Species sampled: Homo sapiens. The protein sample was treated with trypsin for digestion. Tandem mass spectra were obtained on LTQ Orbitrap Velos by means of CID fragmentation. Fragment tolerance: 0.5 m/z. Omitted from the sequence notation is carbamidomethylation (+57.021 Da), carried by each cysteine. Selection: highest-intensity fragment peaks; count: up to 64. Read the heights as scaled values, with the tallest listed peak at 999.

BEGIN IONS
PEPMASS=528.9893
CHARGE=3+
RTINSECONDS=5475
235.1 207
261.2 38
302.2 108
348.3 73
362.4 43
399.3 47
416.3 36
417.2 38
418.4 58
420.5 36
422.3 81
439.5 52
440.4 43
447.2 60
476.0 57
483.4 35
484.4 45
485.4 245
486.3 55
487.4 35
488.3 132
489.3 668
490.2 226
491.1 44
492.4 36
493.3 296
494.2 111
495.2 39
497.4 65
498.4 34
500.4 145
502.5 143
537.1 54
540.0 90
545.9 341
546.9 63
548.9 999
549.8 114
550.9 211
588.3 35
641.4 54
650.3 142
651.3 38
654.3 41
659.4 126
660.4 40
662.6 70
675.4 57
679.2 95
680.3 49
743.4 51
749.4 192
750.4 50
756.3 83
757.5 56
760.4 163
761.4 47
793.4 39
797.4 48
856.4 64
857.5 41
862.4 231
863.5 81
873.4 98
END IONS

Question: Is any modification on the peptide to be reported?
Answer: Yes, it is modified: a SILAC label on K3 and a heavy SILAC label on R14.

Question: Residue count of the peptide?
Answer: Residues: 14.

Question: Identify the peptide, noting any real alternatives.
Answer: AGK[Label:2H(4)]LDPHLVLDQLR[Label:13C(6)] (almost certain, 99%)

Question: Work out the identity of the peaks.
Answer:
y9++ 548.9
b5+ 489.3
y7+ 862.4
b5+ isotope 490.2
y6+ 749.4
y8++ 500.4
y5+ 650.3
y9-H2O++ 540.0
y3+ 422.3
y7+ isotope 863.5
y6+ isotope 750.4
y5+ isotope 651.3
b3+ 261.2

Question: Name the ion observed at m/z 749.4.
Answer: Assignment for m/z 749.4: y6+, i.e. the last 6 residues (VLDQLR), charge 1+.

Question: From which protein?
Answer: Myosin-10 (MYH10, P35580), residues 687 to 700 (other genes whose proteins hold it: 1).

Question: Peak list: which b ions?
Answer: b3 and b5.

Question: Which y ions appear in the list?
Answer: y3, y5, y6, y7, y8 and y9.